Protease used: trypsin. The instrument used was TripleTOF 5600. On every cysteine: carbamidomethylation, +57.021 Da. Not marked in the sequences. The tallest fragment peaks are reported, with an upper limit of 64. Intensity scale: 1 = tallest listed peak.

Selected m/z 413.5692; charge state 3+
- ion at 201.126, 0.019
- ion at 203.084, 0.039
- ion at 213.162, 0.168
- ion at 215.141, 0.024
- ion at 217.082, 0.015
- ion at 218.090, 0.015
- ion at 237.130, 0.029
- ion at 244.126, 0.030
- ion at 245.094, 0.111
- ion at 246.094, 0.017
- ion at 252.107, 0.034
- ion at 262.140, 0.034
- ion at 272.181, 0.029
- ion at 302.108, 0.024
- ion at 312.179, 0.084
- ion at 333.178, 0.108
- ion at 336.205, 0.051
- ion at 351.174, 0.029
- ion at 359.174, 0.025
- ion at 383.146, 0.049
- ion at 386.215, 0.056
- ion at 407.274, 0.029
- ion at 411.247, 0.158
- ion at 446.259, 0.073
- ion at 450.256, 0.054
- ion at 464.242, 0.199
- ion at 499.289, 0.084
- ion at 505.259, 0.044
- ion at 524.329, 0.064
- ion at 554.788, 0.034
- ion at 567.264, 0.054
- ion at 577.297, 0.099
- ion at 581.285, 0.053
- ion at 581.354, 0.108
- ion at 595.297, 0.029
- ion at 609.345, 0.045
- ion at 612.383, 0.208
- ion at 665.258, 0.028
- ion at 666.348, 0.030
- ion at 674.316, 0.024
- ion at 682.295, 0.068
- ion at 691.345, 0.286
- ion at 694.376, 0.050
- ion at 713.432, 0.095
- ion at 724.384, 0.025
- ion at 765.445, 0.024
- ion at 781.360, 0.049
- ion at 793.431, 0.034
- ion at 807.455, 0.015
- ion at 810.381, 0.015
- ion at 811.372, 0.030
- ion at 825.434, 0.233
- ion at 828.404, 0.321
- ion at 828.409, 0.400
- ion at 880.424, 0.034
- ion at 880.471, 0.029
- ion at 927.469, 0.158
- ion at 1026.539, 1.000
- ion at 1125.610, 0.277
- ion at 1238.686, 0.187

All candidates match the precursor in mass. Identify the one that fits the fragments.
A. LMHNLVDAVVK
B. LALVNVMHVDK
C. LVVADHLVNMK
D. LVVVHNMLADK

Answer: D

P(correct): 99%
Assigned peaks:
213.162 → b2
244.126 → y2-H2O
262.140 → y2
333.178 → y3
336.205 → int. VVH
359.174 → int. NML
446.259 → y4
464.242 → y8^2
505.259 → y9-NH3^2
554.788 → y10-NH3^2
577.297 → y5
674.316 → y6-NH3
691.345 → y6
765.445 → a7
793.431 → b7
810.381 → y7-H2O
811.372 → y7-NH3
828.404 → y7
927.469 → y8
1026.539 → y9
1125.610 → y10
1238.686 → precursor